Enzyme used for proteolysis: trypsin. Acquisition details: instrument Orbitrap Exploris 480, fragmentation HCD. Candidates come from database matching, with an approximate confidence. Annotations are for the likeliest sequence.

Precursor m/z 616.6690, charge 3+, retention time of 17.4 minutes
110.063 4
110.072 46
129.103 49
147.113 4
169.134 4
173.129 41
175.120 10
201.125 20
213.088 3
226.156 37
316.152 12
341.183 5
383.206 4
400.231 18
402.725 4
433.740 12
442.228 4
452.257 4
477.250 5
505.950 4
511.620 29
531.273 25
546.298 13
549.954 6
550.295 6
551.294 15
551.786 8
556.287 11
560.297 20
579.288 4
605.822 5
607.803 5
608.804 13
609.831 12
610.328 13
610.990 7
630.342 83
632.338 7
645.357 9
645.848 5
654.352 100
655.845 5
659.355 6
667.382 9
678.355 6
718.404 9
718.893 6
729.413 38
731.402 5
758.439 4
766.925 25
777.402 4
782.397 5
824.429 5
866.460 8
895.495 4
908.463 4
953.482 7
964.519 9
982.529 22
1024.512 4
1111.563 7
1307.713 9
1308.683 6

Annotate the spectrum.
y1 +R (175.12) | y3 +PQ (400.23) | y4 +M (531.27) | y5 +V (630.34) | y6 +V (729.41) | y7 +H (866.46) | y7^2 (433.74) | y8^2 +S (477.25) | y10 +SA (1111.56) | y10^2 (556.29) | y11^2 +V (605.82) | y12 +P (1307.71) | y12^2 (654.35) | y13^2 +K (718.40) | y14^2 +P (766.93) | y14^3 (511.62) | y15^2 +D (824.43) | b2 +SL (201.13) | b3 +D (316.15) | b9 (895.50) | b10 +S (982.53) | b11^2 +H (560.30) | b12^2 +V (609.83) | b13^2 +V (659.36) | y3-17 (383.21) | y12-18^2 (645.36) | y12-17^2 (645.85) | b10-18 (964.52) | b11-18^2 (551.29) | b11-17^2 (551.79) | a2 (173.13) | p-17^3 (610.99) | internal DP (213.09) | internal PK (226.16) | internal DPK (341.18) | internal PVSASH (579.29) | immonium H (110.07) | b12^2 13C (610.33)

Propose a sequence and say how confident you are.
SLDPKPVSASHVVMPQR
Assignment confidence: 99%